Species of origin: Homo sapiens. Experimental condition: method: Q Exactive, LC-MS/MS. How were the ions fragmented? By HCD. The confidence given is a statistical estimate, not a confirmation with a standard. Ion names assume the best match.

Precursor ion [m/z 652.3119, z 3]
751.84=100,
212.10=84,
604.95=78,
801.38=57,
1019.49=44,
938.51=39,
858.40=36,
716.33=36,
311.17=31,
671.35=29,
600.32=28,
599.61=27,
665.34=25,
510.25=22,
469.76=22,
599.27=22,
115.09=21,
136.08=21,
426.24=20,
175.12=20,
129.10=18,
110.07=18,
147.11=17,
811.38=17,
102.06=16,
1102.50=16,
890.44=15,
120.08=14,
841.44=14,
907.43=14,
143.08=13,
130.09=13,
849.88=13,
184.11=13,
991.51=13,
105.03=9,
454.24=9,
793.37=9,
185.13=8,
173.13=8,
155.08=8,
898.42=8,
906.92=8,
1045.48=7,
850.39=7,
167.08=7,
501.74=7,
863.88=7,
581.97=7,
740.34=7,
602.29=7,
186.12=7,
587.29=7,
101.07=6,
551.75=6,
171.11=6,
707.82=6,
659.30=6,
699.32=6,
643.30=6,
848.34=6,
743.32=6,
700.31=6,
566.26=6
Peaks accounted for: 110.07 (H immonium); 115.09 (a2+); 120.08 (F immonium); 129.10 (y1-H2O+); 130.09 (y1-NH3+); 143.08 (b2+); 147.11 (y1+); 311.17 (internal-PNV); 551.75 (y11++); 602.29 (y12++); 604.95 (y18+++); 659.30 (y13++); 716.33 (y14++); 740.34 (y7+); 743.32 (y15-NH3++); 751.84 (y15++); 793.37 (y8-H2O+); 801.38 (y16++); 811.38 (y8+); 849.88 (y17-NH3++); 858.40 (y17++); 898.42 (y18-NH3++); 906.92 (y18++); 907.43 (y18++ M+1); 1045.48 (y10+); 1102.50 (y11+)
Peptide call: AAPNVANNTGPHAASC(+57.02)FGAK, 0.99
Mods: carbamidomethylation on C16 | Chemical formula: C82H127N27O27S | Monoisotopic mass: 1953.9115 Da | Matched intensity: 48% | Backbone bonds with an ion: 12 of 19 | Taxon: Homo sapiens
Likely interfering peptide: RPAEPGGPQEPGLASSPPGR (3+), giving 175.12 (y1+); 426.24 (y4+); 454.24 (b4+); 671.35 (y7+); 890.44 (b9+); 938.51 (y10+); 1019.49 (b10+)